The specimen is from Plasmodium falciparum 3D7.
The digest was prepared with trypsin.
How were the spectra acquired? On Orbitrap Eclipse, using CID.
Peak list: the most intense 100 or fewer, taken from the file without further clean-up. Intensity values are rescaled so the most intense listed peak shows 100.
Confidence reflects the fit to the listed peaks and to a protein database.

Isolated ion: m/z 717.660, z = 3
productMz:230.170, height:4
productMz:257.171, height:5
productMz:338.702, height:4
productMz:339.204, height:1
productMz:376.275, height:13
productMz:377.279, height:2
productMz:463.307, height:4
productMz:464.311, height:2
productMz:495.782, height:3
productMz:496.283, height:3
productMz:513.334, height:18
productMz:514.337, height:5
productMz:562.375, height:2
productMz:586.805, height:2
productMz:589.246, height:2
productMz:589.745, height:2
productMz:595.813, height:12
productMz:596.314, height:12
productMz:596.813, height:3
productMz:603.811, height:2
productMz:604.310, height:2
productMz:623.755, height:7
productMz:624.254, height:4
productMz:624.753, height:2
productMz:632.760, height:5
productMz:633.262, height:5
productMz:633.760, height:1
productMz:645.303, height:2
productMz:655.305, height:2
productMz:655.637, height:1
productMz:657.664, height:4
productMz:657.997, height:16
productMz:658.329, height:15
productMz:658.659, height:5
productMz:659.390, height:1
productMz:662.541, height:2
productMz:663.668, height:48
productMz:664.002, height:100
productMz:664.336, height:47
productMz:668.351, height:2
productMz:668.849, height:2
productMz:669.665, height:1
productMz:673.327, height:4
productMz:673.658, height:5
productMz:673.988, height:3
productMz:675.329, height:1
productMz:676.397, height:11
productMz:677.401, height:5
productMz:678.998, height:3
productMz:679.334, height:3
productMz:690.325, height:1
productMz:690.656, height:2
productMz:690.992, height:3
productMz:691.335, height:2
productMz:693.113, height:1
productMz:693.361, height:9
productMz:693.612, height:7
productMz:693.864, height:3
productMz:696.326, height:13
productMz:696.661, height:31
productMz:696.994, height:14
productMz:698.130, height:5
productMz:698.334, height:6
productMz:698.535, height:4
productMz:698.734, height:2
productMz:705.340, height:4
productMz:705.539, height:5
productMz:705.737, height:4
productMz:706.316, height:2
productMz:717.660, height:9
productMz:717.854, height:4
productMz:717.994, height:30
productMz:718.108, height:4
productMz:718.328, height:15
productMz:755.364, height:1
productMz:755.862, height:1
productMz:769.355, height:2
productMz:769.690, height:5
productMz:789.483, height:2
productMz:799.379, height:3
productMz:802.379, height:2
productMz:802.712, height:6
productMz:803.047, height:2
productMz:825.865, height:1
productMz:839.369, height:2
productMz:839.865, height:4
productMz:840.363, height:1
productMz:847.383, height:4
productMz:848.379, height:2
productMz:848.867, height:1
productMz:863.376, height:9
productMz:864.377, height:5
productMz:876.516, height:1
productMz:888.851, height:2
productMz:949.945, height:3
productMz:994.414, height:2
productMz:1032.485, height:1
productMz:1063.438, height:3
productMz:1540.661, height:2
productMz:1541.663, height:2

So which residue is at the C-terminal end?
It is lysine (K).

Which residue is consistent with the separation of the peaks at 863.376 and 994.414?
Gap of 131.038 observed, consistent with residue mass 131.040 for methionine (M).

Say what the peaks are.
y1 376.275, y2 513.334, y2²⁺ 257.171, y3 676.397, y3²⁺ 338.702, y4 789.483, y5 876.516, y6²⁺ 495.782, b5 863.376, b6 994.414, y8-H3PO4²⁺ 595.813, b5-CH4SO 799.379, b7-H3PO4 1063.438, b11-H3PO4 1540.661, b12-H3PO4²⁺ 839.369, p-CH4SO³⁺ 696.326, p³⁺ 717.660, intact tag 230.170, y3²⁺ isotope 339.204, y1 isotope 377.279, y6²⁺ isotope 496.283, y2 isotope 514.337, y8-H3PO4²⁺ isotope 596.314, y8-H3PO4²⁺ 2nd isotope 596.813, y3 isotope 677.401, p-CH4SO³⁺ isotope 696.661, p-CH4SO³⁺ 2nd isotope 696.994, b12-H3PO4²⁺ isotope 839.865, b12-H3PO4²⁺ 2nd isotope 840.363, b5 isotope 864.377, b11-H3PO4 isotope 1541.663

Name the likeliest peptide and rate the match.
(tmt)-M(ox)EQNDMS(ph)NSLYHK(tmt) - 0.99

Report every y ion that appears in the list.
y1, y2, y3, y4, y5 and y6.

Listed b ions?
b5 and b6.